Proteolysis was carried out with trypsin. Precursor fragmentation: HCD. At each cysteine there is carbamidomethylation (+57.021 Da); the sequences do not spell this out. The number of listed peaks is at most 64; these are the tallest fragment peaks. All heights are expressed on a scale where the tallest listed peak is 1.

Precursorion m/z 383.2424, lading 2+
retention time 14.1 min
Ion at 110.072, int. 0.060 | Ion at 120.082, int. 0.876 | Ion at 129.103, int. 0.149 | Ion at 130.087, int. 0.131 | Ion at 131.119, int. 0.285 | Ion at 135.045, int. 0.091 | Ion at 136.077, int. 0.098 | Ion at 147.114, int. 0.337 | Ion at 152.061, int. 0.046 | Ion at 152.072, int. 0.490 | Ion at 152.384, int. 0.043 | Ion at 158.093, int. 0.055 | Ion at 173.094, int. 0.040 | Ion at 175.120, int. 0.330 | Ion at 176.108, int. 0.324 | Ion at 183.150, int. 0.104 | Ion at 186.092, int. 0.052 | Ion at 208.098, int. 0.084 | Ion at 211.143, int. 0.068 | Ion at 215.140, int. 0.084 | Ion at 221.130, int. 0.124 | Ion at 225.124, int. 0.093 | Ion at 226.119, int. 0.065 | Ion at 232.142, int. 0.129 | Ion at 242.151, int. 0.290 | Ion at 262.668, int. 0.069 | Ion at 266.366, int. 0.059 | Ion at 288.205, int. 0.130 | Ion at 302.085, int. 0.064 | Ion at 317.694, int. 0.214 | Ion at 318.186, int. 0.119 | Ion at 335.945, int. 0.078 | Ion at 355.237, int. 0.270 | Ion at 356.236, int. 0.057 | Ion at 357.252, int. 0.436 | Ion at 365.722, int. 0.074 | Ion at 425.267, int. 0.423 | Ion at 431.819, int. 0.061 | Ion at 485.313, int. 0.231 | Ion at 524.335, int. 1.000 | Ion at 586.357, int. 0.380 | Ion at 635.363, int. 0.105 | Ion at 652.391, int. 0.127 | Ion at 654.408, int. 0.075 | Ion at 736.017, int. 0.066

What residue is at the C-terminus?
R (arginine).

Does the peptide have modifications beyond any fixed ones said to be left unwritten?
Negative.

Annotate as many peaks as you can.
H immonium (110.072) | y_1-NH3+ (158.093) | y_1+ (175.120) | b_2-NH3+ (225.124) | b_2+ (242.151) | y_4++ (262.668) | y_2+ (288.205) | y_5-NH3++ (318.186) | y_3+ (425.267) | y_4+ (524.335) | y_5-NH3+ (635.363) | y_5+ (652.391)

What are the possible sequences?
LQVHLR (near certain)

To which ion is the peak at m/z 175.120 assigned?
m/z 175.120 is due to y_1+, that is, the last residue (R), charge 1+.

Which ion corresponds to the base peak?
m/z 524.335 is labelled y_4+, which refers to the last 4 residues (VHLR), charge 1+.

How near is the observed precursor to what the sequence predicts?
Calc. m/z 383.2401, error +5.9 ppm.

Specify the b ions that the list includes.
b2.